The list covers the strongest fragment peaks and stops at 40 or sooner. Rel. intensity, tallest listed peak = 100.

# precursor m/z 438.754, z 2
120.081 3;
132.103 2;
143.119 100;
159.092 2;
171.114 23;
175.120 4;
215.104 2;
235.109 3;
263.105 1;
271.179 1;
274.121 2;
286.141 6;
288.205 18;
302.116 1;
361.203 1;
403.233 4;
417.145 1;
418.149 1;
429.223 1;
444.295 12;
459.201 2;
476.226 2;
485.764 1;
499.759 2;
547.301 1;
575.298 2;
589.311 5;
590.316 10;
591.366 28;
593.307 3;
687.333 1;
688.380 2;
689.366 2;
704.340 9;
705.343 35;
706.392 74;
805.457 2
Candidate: AVDFGRVL (very likely)
Modifications: none; Calculated monoisotopic mass: 875.4865 Da; Matched intensity: 72%; Bonds covered: 5 of 7; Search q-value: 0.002; Residues whose order the peaks leave open: G5-V7
Identified fragments:
  120.081 immonium F
  132.103 y1
  143.119 a2
  171.114 b2
  215.104 VD internal
  235.109 DF-CO internal
  263.105 DF internal
  286.141 b3
  403.233 y7²⁺
  444.295 y4
  476.226 DFGR internal
  591.366 y5
  688.380 y6-H2O
  689.366 y6-NH3
  706.392 y6
  805.457 y7

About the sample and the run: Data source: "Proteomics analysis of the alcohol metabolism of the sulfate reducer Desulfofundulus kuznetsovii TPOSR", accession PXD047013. Species: Desulfofundulus sp. TPOSR. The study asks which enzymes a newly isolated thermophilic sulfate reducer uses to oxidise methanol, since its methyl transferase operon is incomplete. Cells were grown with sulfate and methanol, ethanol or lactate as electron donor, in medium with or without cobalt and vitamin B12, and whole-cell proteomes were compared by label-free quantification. Recorded for this sample: strain: TPOSR (DSM 110707); genome: GCF_011393055.1; material: cells; time: mid-exponential phase. The sample was digested using trypsin. Run on Orbitrap Exploris 480, fragmented with HCD.